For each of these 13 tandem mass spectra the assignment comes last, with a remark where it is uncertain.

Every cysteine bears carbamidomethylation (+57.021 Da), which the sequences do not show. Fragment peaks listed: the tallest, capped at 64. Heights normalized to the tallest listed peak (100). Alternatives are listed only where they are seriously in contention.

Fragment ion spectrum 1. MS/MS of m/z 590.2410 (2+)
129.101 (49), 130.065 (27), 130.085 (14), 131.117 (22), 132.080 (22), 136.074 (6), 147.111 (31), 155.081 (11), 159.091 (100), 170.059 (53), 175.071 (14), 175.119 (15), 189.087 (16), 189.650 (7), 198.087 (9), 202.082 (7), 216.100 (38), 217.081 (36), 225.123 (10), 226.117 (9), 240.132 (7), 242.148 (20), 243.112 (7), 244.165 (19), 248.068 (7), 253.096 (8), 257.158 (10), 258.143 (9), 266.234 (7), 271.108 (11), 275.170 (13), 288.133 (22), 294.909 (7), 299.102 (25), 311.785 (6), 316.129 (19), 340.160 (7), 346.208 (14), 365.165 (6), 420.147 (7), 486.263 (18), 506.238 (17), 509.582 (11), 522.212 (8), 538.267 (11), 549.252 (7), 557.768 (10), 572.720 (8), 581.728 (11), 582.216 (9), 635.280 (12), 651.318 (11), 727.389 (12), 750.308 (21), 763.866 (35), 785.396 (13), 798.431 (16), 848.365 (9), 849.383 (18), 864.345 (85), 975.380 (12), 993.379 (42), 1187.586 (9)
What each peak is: none made
Proposed sequence: unidentified

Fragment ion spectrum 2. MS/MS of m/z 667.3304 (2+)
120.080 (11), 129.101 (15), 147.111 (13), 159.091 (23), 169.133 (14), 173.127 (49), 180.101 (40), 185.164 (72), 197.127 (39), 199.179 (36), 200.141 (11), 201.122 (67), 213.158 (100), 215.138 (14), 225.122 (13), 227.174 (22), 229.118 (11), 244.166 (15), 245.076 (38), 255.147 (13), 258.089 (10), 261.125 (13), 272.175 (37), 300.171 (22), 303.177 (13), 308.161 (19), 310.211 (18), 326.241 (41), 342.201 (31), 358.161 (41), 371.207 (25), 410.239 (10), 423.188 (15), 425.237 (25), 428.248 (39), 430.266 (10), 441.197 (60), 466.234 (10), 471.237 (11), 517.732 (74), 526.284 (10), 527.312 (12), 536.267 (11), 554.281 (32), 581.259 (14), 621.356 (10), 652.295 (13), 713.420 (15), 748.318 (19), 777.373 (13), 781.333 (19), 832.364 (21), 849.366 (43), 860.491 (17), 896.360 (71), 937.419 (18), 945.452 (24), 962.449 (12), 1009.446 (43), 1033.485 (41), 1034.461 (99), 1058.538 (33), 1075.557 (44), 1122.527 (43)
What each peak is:
y_1-H2O: 129.101
y_1: 147.111
a_2: 173.127
b_2: 201.122
y_4: 430.266
y_9(2+): 517.732
y_7: 777.373
y_8: 937.419
y_9: 1034.461
Proposed sequence: SIVPCMDTPSVK, very likely, 85%
Chemical formula: C56H96N14O19S2 | Calculated monoisotopic mass: 1332.6418 Da | Precursor error: +3.4 ppm | Explained intensity: 20%

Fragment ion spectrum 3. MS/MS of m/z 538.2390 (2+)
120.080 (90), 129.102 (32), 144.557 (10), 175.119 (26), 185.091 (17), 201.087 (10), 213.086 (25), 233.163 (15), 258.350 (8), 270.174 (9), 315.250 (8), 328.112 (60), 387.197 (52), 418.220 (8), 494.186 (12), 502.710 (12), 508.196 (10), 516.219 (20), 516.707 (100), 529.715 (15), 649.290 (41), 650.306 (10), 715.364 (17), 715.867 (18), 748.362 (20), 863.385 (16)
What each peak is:
F immonium: 120.080
y_1: 175.119
a_2: 185.091
b_2: 213.086
b_3: 328.112
y_3: 387.197
y_5: 649.290
y_6: 748.362
y_7: 863.385
Proposed sequence: DPDVFDPDR, very likely, 85%
Chemical formula: C46H66N12O18 | Calculated monoisotopic mass: 1074.4618 Da | Precursor error: +1.5 ppm | Explained intensity: 52%

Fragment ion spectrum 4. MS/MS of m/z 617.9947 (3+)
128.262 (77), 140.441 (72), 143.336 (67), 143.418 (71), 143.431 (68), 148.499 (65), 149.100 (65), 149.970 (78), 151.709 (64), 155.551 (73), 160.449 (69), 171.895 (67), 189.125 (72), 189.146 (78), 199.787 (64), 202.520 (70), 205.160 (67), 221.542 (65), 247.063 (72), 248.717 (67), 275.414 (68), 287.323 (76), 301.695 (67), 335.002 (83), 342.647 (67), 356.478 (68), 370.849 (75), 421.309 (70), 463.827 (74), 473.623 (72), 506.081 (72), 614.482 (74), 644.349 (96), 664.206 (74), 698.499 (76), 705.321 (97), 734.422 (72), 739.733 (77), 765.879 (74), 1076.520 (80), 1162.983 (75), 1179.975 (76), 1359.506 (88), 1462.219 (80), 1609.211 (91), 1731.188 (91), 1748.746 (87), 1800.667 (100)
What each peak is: none made
Proposed sequence: unassigned

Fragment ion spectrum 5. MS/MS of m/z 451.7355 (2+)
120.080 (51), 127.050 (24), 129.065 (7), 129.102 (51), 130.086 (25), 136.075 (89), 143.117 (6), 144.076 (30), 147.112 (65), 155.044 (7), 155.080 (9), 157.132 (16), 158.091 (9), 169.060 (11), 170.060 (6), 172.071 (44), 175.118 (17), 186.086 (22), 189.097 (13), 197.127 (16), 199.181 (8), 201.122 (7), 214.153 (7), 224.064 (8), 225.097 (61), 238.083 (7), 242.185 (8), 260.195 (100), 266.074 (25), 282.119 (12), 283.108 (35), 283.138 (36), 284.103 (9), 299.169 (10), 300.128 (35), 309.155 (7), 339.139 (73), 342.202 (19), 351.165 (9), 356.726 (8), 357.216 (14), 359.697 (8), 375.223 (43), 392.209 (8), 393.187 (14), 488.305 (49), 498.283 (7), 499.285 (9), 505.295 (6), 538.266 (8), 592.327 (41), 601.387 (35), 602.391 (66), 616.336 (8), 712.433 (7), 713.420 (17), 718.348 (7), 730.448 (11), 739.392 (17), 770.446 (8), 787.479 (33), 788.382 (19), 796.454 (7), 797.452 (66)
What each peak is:
F immonium: 120.080
y_1-H2O: 129.102
y_1-NH3: 130.086
Y immonium: 136.075
y_1: 147.112
a_2: 283.138
y_4: 392.209
y_5: 505.295
y_6: 592.327
y_7: 739.392
Proposed sequence: YFSLSTGK, very likely, 90%
Chemical formula: C42H63N9O13 | Calculated monoisotopic mass: 901.4545 Da | Precursor error: +2.1 ppm | Explained intensity: 26%

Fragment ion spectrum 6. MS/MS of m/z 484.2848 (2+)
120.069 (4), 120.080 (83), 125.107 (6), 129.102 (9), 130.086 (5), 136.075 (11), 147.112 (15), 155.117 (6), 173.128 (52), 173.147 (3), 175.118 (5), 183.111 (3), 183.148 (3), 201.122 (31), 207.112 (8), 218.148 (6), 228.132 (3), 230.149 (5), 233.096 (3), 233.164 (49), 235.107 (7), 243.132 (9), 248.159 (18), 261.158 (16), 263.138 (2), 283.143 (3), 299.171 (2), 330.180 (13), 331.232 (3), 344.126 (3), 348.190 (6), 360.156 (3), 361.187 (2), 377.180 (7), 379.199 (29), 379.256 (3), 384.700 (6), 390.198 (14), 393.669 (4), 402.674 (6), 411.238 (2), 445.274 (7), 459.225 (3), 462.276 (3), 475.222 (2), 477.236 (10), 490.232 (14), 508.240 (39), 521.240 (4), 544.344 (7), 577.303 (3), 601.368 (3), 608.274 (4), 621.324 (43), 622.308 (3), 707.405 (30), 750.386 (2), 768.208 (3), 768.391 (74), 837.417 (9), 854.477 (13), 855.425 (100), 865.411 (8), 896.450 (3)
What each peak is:
F immonium: 120.080
y_1-H2O: 129.102
y_1-NH3: 130.086
Y immonium: 136.075
y_1: 147.112
y_2-NH3: 201.122
y_2: 218.148
a_2: 233.164
b_2: 261.158
internal NLA: 299.171
y_3: 331.232
internal YVN: 377.180
y_4: 445.274
y_5: 544.344
y_6: 707.405
y_7: 854.477
Proposed sequence: IFYVNLAK, near certain, 99%
Chemical formula: C48H74N10O11 | Calculated monoisotopic mass: 966.5539 Da | Precursor error: +1.2 ppm | Explained intensity: 34%

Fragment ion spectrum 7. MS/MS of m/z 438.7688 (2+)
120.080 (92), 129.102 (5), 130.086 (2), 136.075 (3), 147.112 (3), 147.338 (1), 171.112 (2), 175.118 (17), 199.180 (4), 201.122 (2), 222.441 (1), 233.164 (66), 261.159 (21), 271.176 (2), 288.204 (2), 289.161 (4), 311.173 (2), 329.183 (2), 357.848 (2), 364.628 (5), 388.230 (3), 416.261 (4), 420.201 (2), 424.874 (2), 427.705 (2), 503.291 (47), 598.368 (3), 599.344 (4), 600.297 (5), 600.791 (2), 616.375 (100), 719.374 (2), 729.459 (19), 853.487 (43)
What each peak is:
F immonium: 120.080
y_1: 175.118
internal IS: 201.122
a_2: 233.164
b_2: 261.159
y_2-NH3: 271.176
y_2: 288.204
internal ISQ-H2O: 311.173
internal ISQ: 329.183
y_3: 416.261
y_4: 503.291
y_5-H2O: 598.368
y_5-NH3: 599.344
y_5: 616.375
y_6: 729.459
Proposed sequence: FLISQLR, very likely, 95%
Chemical formula: C41H69N11O10 | Calculated monoisotopic mass: 875.5229 Da | Precursor error: +0.2 ppm | Explained intensity: 81%

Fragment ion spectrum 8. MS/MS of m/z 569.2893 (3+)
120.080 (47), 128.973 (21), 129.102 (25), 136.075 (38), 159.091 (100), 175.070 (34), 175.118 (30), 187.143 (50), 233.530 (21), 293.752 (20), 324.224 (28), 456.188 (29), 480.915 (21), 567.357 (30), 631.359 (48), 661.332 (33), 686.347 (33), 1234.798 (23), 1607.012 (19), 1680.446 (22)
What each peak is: none made
Proposed sequence: unknown

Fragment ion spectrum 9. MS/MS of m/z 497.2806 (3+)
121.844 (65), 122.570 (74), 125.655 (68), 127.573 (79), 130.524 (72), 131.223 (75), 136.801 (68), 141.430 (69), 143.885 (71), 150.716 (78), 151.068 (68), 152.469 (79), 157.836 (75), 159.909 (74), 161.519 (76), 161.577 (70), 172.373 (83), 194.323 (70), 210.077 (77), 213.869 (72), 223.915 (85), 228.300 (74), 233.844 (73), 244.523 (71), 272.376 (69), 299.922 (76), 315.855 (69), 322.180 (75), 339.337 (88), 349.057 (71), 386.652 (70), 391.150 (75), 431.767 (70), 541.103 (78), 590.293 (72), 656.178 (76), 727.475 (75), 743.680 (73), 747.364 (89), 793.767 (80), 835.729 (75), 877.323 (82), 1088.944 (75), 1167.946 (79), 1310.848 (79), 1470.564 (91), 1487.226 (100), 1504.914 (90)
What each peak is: none made
Proposed sequence: no peptide assigned

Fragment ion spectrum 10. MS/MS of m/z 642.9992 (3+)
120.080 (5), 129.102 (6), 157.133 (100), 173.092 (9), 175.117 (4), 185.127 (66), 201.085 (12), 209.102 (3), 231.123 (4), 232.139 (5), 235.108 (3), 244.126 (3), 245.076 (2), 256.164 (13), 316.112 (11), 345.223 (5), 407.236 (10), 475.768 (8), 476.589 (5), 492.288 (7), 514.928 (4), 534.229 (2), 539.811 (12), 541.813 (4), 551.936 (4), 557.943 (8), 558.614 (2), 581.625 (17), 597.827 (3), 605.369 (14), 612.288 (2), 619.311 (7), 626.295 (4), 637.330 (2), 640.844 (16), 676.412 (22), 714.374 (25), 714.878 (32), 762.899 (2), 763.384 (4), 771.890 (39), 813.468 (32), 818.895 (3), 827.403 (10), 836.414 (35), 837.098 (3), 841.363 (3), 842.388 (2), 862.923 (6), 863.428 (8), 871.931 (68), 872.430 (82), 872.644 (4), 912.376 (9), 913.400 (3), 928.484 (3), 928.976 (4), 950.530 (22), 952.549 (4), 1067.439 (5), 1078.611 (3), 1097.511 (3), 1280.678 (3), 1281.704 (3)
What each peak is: none made
Proposed sequence: unidentified

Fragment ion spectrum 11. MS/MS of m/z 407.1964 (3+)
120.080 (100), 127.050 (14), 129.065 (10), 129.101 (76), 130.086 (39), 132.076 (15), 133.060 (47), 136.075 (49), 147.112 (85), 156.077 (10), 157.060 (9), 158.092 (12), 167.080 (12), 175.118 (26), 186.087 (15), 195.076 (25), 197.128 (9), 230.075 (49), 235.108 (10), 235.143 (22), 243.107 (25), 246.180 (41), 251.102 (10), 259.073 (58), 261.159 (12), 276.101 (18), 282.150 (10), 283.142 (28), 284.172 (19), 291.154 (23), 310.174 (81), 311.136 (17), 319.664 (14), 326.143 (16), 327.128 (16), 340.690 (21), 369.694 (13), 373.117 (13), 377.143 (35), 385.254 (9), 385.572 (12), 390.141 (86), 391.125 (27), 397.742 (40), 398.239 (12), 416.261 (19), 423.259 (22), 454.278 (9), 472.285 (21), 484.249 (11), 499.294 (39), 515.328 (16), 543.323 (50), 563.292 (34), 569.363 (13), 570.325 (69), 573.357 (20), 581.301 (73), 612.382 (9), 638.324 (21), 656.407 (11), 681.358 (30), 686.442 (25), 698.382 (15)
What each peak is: none made
Proposed sequence: not identified

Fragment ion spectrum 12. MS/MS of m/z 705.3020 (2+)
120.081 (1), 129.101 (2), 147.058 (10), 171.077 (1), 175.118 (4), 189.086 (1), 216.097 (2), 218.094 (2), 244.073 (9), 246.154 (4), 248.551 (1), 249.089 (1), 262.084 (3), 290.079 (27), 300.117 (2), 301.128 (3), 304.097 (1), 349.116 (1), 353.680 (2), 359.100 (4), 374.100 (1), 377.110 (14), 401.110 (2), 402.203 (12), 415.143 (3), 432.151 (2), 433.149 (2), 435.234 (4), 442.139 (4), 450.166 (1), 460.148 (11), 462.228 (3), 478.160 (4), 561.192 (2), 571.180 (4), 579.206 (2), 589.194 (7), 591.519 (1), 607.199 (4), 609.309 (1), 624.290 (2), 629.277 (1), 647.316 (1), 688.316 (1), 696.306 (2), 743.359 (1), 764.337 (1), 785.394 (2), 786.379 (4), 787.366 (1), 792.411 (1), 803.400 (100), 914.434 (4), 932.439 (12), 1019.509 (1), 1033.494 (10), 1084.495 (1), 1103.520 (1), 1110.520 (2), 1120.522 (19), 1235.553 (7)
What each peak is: none made
Proposed sequence: unknown

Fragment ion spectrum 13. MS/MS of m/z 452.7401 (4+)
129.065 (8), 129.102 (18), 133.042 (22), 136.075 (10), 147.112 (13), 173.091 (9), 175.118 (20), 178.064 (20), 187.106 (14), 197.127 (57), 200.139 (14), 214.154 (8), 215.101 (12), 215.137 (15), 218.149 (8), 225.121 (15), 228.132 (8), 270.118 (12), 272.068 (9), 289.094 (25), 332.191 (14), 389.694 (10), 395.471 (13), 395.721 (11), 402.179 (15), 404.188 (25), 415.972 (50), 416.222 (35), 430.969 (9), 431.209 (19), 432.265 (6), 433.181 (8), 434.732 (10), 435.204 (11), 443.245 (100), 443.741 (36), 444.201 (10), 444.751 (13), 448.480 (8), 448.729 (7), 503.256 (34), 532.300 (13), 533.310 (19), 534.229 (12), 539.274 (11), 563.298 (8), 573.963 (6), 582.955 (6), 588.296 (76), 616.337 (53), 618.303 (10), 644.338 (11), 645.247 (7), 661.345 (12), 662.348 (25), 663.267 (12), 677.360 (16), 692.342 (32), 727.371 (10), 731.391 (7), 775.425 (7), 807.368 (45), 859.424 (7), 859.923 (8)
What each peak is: none made
Proposed sequence: no confident match

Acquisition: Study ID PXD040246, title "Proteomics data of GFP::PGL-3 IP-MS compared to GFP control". Species: Caenorhabditis elegans. Sample details: material: embryos; treatment: heat stress (26 °C); extract: GFP-Trap immunoprecipitation. Enzyme used for proteolysis: trypsin. Spectra were recorded on Orbitrap Exploris 480 using HCD fragmentation.